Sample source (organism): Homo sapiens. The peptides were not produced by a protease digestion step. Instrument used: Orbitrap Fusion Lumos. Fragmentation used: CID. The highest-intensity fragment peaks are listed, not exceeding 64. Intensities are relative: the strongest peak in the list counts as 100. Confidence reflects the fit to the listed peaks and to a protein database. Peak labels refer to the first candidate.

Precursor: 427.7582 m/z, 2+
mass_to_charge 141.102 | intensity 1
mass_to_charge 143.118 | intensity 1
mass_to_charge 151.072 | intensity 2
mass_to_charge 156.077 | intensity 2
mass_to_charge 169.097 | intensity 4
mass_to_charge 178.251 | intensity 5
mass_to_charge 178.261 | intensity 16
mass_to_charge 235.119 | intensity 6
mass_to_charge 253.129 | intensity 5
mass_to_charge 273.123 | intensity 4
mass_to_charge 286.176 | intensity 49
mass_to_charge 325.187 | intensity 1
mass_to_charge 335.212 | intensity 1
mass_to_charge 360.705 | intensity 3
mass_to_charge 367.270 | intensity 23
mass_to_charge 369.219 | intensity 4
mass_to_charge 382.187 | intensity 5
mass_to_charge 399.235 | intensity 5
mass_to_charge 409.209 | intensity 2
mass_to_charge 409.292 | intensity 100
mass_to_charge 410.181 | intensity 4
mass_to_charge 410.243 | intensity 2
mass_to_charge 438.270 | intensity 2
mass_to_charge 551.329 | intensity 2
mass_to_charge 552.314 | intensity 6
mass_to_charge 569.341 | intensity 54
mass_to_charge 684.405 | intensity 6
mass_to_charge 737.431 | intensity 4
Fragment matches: y3 (286.176), y7 (684.405), b6 (569.341), b8 (737.431), b8++ (369.219), b6-H2O (551.329), b6-NH3 (552.314), b7-NH3++ (325.187), b8-NH3++ (360.705), a2 (143.118), PA-CO internal (141.102), PA internal (169.097), KNGV internal (399.235)
Proposed sequence: GLKNGVPAV 0.90
Chemical formula: C38H67N11O11 | Monoisotopic mass: 853.5022 Da | Precursor mass error: -0.4 ppm | Bond coverage: 3 of 8 | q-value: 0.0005